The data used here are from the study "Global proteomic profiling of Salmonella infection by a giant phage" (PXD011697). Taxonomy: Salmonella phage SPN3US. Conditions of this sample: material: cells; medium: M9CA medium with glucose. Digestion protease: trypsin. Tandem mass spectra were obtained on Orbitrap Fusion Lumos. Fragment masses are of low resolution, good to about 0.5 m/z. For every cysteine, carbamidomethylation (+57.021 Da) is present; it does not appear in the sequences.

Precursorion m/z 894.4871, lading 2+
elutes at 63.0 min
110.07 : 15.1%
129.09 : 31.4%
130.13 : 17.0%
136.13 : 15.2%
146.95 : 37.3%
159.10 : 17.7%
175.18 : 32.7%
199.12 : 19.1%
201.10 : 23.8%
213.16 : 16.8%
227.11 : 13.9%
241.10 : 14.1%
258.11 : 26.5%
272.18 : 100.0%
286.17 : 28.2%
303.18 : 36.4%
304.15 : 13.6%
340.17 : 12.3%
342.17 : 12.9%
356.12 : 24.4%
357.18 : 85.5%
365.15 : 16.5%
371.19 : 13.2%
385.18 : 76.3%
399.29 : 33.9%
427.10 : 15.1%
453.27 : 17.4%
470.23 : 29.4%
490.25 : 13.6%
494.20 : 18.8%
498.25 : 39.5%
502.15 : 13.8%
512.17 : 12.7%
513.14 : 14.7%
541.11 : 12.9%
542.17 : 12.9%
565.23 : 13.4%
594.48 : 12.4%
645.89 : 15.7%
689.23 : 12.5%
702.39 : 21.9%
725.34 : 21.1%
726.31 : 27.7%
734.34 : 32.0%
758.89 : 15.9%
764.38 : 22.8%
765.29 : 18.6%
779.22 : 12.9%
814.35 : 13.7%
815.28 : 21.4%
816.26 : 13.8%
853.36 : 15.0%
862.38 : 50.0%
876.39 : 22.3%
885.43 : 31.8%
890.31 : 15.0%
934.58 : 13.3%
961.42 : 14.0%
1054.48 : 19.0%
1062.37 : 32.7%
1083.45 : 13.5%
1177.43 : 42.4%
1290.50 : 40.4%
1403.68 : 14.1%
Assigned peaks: 146.95: y1, 490.25: y4, 734.34: y6, 890.31: y7, 961.42: y8, 1062.37: y9, 1177.43: y10, 1290.50: y11, 645.89: y11++, 1403.68: y12, 702.39: y12++, 758.89: y13++, 272.18: b3, 385.18: b4, 498.25: b5, 726.31: b7, 1054.48: b10, 258.11: y2-NH3, 129.09: a2, 357.18: a4, 470.23: a5, 885.43: precursor-H2O++
Sequence: VGDIIIDTARPFSQQK 0.99
PTMs: none
Chemical formula: C79H130N22O25
Theoretical neutral mass: 1786.9577 Da
Error: +1.1 ppm
Cleavages seen: 10 of 15
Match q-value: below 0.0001